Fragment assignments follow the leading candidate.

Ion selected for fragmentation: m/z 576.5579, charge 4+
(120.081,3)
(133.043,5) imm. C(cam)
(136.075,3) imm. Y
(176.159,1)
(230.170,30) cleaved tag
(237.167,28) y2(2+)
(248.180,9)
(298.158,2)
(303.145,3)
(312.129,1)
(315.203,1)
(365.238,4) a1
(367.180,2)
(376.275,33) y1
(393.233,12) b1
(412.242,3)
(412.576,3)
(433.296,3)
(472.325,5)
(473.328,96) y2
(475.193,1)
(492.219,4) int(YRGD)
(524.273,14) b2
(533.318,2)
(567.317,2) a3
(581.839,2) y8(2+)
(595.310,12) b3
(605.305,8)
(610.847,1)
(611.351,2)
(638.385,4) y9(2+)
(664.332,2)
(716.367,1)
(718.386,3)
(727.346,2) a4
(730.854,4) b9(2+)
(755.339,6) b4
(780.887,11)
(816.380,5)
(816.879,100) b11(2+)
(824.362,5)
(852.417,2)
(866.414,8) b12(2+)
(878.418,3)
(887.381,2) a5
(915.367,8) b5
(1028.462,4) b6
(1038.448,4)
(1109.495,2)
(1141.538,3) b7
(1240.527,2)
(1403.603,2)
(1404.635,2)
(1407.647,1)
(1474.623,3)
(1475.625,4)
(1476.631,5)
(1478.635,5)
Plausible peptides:
1) [+229.1629]-YMAC[+57.0215]C[+57.0215]LLYRGDVVPK[+229.1629] (very strong)
Chemical formula: C97[13C]8H169N23[15N]2O26S3 | Theoretical neutral mass: 2302.2042 Da | Mass error: -0.7 ppm | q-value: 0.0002 | Precursor neutral mass: 2302.202 Da

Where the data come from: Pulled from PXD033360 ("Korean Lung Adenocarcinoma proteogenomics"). Species: Homo sapiens. The enzyme used for digestion was trypsin. Data were collected with HCD fragmentation on Q Exactive.